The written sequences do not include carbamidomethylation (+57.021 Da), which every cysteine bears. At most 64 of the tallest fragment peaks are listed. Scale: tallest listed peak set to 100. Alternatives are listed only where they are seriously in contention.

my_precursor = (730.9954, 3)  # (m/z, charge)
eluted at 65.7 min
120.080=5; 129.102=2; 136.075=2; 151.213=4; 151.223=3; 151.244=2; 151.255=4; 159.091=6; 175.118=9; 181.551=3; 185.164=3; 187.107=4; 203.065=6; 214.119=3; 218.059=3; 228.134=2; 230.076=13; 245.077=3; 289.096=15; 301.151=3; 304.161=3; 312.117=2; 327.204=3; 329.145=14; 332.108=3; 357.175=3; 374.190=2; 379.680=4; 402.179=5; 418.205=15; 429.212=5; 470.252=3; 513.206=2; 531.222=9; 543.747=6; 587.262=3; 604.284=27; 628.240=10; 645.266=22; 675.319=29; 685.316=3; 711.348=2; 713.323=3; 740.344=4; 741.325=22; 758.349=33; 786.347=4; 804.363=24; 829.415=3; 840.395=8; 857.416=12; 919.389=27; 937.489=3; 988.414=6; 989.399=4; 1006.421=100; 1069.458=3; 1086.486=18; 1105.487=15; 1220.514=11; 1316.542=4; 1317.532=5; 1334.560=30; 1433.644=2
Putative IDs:
  CGALENLVNDVSDEAWNER, probability 99%
Modified residues: only the fixed ones; Formula: C90H139N27O35S; Matched intensity: 89%; Protein: Leucine-rich repeat-containing protein 1 (LRRC1, Q9BTT6)
Annotation: 159.09 is W immonium, 175.12 is y1, 187.11 is int. VS, 203.07 is int. SD, 214.12 is int. VN, 218.06 is b2, 228.13 is int. NL, 230.08 is int. ND, 245.08 is int. DE, 289.10 is b3, 304.16 is y2, 327.20 is int. NLV, 329.15 is int. VND, 332.11 is int. SDE, 357.18 is int. LEN, 402.18 is b4, 418.21 is y3, 513.21 is b5-H2O, 531.22 is b5, 587.26 is y4-NH3, 604.28 is y4, 628.24 is b6-NH3, 645.27 is b6, 675.32 is y5, 740.34 is b7-H2O, 741.33 is b7-NH3, 758.35 is b7, 786.35 is y6-H2O, 804.36 is y6, 840.40 is b8-NH3, 857.42 is b8, 919.39 is y7, 988.41 is y8-H2O, 989.40 is y8-NH3, 1006.42 is y8, 1069.46 is b10-NH3, 1086.49 is b10, 1105.49 is y9, 1220.51 is y10, 1316.54 is y11-H2O, 1317.53 is y11-NH3, 1334.56 is y11

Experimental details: The origin of the sample is Homo sapiens. The study asks whether N-terminal cysteine proteins are acetylated by NatA or oxidised by the oxygen-sensing enzyme ADO. Here, FLAG-tagged JunB was immunoprecipitated from ADO knockout HAP1 cells treated with control siRNA or siRNA against NAA10 or NAA20, with two biological replicates each. The JunB N-terminal acetylation status was then determined by LC-MS/MS. Flag-Trap immunoprecipitation of JUNB-FLAG, on-bead reduction (DTT), alkylation (chloroacetamide), overnight Arg-C digestion, C18 desalting; nanoLC (Ultimate 3000, EASY-spray) coupled to Orbitrap Eclipse, label-free DDA. The sample: strain: HAP1; material: cells; genotype: ADO knockout, transfected with JUNB-FLAG plasmid; health: chronic myelogenous leukemia derived cell line; treatment: non-targeting control siRNA; dose: 25 nM siRNA; medium: IMDM; extract: JUNB-FLAG immunoprecipitation (Flag-Trap), Arg-C digest. Instrument used: Orbitrap Eclipse. Fragmentation used: HCD.